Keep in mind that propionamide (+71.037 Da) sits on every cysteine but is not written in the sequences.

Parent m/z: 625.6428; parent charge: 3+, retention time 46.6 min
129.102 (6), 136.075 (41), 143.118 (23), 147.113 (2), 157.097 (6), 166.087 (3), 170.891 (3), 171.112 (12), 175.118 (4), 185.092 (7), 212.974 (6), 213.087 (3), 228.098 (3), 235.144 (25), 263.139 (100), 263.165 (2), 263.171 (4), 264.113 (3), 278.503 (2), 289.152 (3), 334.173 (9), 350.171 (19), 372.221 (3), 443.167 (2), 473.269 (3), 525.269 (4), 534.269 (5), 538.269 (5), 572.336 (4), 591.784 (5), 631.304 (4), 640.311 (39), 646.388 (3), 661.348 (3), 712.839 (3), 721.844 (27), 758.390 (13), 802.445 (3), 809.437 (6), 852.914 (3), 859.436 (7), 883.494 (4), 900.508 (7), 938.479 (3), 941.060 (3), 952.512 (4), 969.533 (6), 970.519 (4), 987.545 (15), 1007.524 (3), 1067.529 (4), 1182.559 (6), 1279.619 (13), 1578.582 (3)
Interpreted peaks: y1 at 175.118 | y5 at 646.388 | y6 at 809.437 | y7 at 938.479 | y8 at 1067.529 | y8^2 at 534.269 | y9 at 1182.559 | y9^2 at 591.784 | y10 at 1279.619 | y10^2 at 640.311 | y11^2 at 721.844 | y13^2 at 852.914 | b2 at 171.112 | b3 at 334.173 | y3-NH3 at 372.221 | y8-H2O^2 at 525.269 | y10-H2O^2 at 631.304 | y11-H2O^2 at 712.839 | a2 at 143.118 | internal PD-CO at 185.092 | internal PD at 213.087 | internal VY-CO at 235.144 | internal VY at 263.139 | Imm-Y at 136.075
Ranked matches:
#1 AVYVYPDEEYKETLR - very strong, 99%
PTMs: none
Matched intensity: 70%
Backbone bonds with an ion: 10 of 14
Protein match: Delta-1-pyrroline-5-carboxylate dehydrogenase, mitochondrial (ALDH4A1, A7YWE4)
Protein positions: 454-468
Species: Bos taurus
Peptide ends: one end was not made by the enzyme
Order taken from the database: A1-V2, K11-L14

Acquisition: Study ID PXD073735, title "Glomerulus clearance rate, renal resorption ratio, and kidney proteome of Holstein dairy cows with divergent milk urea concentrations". The sample derives from Bos taurus. Recorded for this sample: strain: German Holstein; material: kidney cortex and medulla; medium: total mixed ration, 15% crude protein. Digestion was done with trypsin. Tandem mass spectra were obtained on Q Exactive HF.